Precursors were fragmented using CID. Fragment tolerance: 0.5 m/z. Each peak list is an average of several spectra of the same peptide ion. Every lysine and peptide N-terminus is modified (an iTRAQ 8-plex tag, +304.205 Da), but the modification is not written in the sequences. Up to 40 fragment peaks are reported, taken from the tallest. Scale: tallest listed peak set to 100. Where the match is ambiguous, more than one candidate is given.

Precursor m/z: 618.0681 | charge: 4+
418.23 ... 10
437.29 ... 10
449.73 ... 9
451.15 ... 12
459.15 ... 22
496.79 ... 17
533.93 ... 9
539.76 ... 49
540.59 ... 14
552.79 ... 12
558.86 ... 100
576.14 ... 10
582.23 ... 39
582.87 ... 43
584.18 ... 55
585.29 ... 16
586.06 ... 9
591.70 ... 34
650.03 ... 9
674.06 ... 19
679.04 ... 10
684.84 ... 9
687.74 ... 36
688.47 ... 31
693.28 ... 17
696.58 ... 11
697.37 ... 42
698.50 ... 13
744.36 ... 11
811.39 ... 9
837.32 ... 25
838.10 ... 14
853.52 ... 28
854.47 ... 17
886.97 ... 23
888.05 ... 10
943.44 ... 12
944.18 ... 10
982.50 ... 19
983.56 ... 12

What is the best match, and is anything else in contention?
IFQHEYDHLEGVLFFDR
ID confidence: 0.99

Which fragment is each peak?
ion	m/z
y3	437.29
y4	584.18
y5	697.37
y7	853.52
y8	982.50
y16^3+	684.84
b1	418.23
b3	693.28
b8^2+	687.74
b8^3+	459.15
b9^2+	744.36
b9^3+	496.79
b11^2+	837.32
b11^3+	558.86
b12^2+	886.97
b12^3+	591.70
b13^2+	943.44
y4 isotope	585.29
y5 isotope	698.50
y7 isotope	854.47
y8 isotope	983.56

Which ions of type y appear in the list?
y3, y4, y5, y7, y8 and y16.

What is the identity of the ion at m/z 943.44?
You are looking at b13^2+ at m/z 943.44, which corresponds to the first 13 residues (IFQHEYDHLEGVL), charge 2+.

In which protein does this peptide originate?
Peptide deformylase 1B, chloroplastic/mitochondrial (PDF1B, Q9FUZ2), residues 210 to 226.

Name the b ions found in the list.
b1, b3, b8, b9, b11, b12 and b13.